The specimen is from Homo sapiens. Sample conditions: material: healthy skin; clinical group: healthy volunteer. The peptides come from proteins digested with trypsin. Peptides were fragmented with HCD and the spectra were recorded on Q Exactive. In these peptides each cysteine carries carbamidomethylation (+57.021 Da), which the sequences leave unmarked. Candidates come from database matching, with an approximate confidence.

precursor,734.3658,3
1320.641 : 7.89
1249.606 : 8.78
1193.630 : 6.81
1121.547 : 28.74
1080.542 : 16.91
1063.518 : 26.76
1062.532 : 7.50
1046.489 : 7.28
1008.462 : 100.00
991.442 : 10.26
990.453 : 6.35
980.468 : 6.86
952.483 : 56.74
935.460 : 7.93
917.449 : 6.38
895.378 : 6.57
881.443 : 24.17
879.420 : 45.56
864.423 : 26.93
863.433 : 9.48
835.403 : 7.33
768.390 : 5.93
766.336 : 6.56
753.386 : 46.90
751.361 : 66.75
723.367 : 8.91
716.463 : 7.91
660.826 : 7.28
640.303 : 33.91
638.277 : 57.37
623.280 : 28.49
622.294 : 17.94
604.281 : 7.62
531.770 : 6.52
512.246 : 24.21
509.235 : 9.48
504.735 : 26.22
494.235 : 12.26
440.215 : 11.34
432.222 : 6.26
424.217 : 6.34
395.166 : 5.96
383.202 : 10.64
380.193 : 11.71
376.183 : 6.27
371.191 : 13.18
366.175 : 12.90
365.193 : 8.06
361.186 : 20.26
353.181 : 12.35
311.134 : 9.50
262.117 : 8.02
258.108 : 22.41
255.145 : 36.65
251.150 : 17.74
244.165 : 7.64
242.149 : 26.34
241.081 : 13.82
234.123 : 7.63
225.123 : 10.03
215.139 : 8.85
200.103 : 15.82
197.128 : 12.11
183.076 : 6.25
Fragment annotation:
y2: 255.145
y3: 383.202
y4: 512.246
y5: 640.303
y6: 753.386
y7: 881.443
y8: 952.483
y9: 1080.542
y10: 1193.630
b2: 251.150
b3: 380.193
b4: 509.235
b5: 638.277
b6: 751.361
b6^2+: 376.183
b7: 879.420
b7^2+: 440.215
b8: 1008.462
b8^2+: 504.735
b9: 1121.547
b10: 1249.606
b11: 1320.641
b11^2+: 660.826
y3-H2O: 365.193
y3-NH3: 366.175
y4-H2O: 494.235
y5-H2O: 622.294
y5-NH3: 623.280
y7-H2O: 863.433
y7-NH3: 864.423
y7-H2O^2+: 432.222
y8-NH3: 935.460
y9-H2O: 1062.532
y9-NH3: 1063.518
y9-H2O^2+: 531.770
b8-H2O: 990.453
b8-NH3: 991.442
a6: 723.367
a8: 980.468
int. QA: 200.103
int. IQ: 242.149
int. QE: 258.108
int. EIQ-H2O: 353.181
int. EIQ: 371.191
int. EQH: 395.166
Leading candidate: LHEEEIQELQAQIQEQHV
Chance of being right: 99%
Runners-up: n/a
PTMs: none
Precursor error: -0.2 ppm
Explained intensity: 85%
Species: Homo sapiens
Precursor neutral mass: 2200.076 Da
Cleavage: one end was not made by the enzyme